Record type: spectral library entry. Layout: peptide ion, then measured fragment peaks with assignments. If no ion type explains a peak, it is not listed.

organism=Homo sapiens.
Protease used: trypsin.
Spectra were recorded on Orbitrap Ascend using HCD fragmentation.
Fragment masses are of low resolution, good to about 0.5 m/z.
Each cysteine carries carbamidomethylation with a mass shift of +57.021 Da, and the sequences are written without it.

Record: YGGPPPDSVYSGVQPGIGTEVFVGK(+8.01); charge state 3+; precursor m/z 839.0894
(155.0, 1300) y1
(212.1, 1931) y2
(458.3, 1875) y4
(472.2, 1720) b5
(551.4, 925) b6-H2O
(666.4, 1036) b7-H2O
(686.5, 967) y6
(741.8, 966) y15^2+
(787.6, 1145) y7
(844.5, 4436) y8
(845.5, 973) y8 isotope
(852.4, 1461) b9-H2O
(870.4, 2144) b9
(957.5, 939) y9
(1014.5, 2032) y10
(1015.7, 1080) y10 isotope
(1033.5, 5234) b10
(1034.6, 1405) b10 isotope
(1111.7, 10000) y11
(1112.6, 1334) y11 isotope
(1159.6, 1537) b12-H2O
(1177.5, 2358) b12
(1276.5, 1467) b13
(1404.6, 1412) b14
Probability: 99%

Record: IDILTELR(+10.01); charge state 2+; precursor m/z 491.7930
(167.0, 852) y1-H2O
(185.1, 1160) y1
(201.1, 2487) a2
(229.1, 2607) b2
(298.1, 2722) y2
(314.1, 353) a3
(342.1, 1748) b3
(409.2, 321) y3-H2O
(427.3, 1104) y3
(428.2, 298) y3 isotope
(455.2, 347) b4
(510.2, 416) y4-H2O
(528.3, 7065) y4
(529.3, 376) y4 isotope
(556.3, 277) b5
(623.3, 935) y5-H2O
(641.4, 10000) y5
(736.5, 525) y6-H2O
(754.5, 8032) y6
(755.6, 356) y6 isotope
(851.5, 326) y7-H2O
(869.5, 9199) y7
Probability: 99%

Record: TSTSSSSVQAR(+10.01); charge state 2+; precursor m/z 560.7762
(171.2, 1722) b2-H2O
(185.1, 1797) y1
(384.3, 1733) y3
(483.5, 3811) y4
(570.4, 2693) y5
(657.5, 4072) y6
(744.4, 5391) y7
(831.5, 10000) y8
(932.5, 6763) y9
(1019.7, 1594) y10
Probability: 99%

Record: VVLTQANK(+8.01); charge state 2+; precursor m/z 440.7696
(137.1, 4451) y1-H2O
(155.2, 2480) y1
(171.1, 7983) a2
(199.1, 2329) b2
(252.1, 977) y2-NH3
(269.2, 1508) y2
(340.2, 2178) y3
(431.7, 3223) precursor-H2O^2+
(451.2, 1399) y4-NH3
(468.2, 1813) y4
(569.3, 4155) y5
(595.3, 1541) b6-NH3
(682.4, 10000) y6
(683.4, 670) y6 isotope
(781.5, 2091) y7
Probability: 99%

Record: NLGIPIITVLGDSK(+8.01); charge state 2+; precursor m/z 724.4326
(155.1, 462) y1
(200.1, 1919) a2
(211.1, 1453) b2-NH3
(228.1, 6304) b2
(242.1, 576) y2
(268.1, 586) b3-NH3
(285.1, 4697) b3
(357.1, 271) y3
(370.2, 878) a4
(398.1, 392) b4
(414.2, 427) y4
(527.3, 1046) y5
(626.5, 736) y6
(727.4, 1566) y7
(840.6, 1012) y8
(1032.6, 598) y10-H2O
(1050.6, 10000) y10
(1051.5, 424) y10 isotope
(1163.7, 266) y11
(1220.7, 1093) y12
Probability: 99%